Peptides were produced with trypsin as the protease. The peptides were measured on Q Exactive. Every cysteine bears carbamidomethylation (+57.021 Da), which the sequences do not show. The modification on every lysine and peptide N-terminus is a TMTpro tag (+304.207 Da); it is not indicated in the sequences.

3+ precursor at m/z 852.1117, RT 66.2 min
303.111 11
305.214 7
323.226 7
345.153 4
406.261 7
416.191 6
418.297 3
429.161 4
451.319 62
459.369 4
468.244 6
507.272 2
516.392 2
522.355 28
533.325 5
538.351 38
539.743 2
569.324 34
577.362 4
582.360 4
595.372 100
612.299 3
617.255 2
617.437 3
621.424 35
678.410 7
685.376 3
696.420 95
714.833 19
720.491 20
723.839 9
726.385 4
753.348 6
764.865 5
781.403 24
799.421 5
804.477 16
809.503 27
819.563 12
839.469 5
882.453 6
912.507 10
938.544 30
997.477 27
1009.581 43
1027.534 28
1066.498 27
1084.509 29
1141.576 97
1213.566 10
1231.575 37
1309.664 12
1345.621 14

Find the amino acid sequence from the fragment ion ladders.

The neutral mass is 2553.313 Da for the 3+ precursor at m/z 852.1117.

y series (read from the C-terminus; start 19.018, water plus a proton):
y1 451.319: +432.301 = K(+304.21)
y2 538.351: +87.032 = S
y3 595.372: +57.021 = G
y4 696.420: +101.048 = T
y5 809.503: +113.083 = L/I
y6 938.544: +129.041 = E
y7 1009.581: +71.037 = A
Interval from the last y ion to the full peptide (MH+): 1544.74 = a gap (residues unknown)

b series, read from the N-terminus, starting from a proton (1.007):
b1 406.261: +405.254 = T with the terminal +304.21
b2 569.324: +163.063 = Y
b4 781.403: +212.079 = possibly D + P (order not shown)
b5 882.453: +101.050 = T
b6 997.477: +115.024 = D
b7 1084.509: +87.032 = S
b8 1231.575: +147.066 = F
b9 1345.621: +114.046 = N

Joining the ladders at b 1345.621 and y 1009.581: 200.13 = possibly L/I + S, or T + V (order not shown)

Putting the steps together: TY[gap 212.079]TDSFN[gap 200.13]AELTGSK. This is not a full sequence. Leu and Ile weigh the same, so both are written L.

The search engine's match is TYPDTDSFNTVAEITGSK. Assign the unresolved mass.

PD weighs 212.080, for the gap of 212.079.
TV weighs 200.116, for the gap of 200.13.
Its calculated mass is 2553.310 Da, and the precursor gives 2553.313.

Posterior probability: 99%
Fragment annotation:
451.319,y1
538.351,y2
595.372,y3
696.420,y4
809.503,y5
938.544,y6
1009.581,y7
406.261,b1
569.324,b2
781.403,b4
882.453,b5
997.477,b6
1084.509,b7
1231.575,b8
1345.621,b9
577.362,y3-H2O
678.410,y4-H2O
1066.498,b7-H2O
1213.566,b8-H2O
429.161,internal-PDTD
305.214,tag ion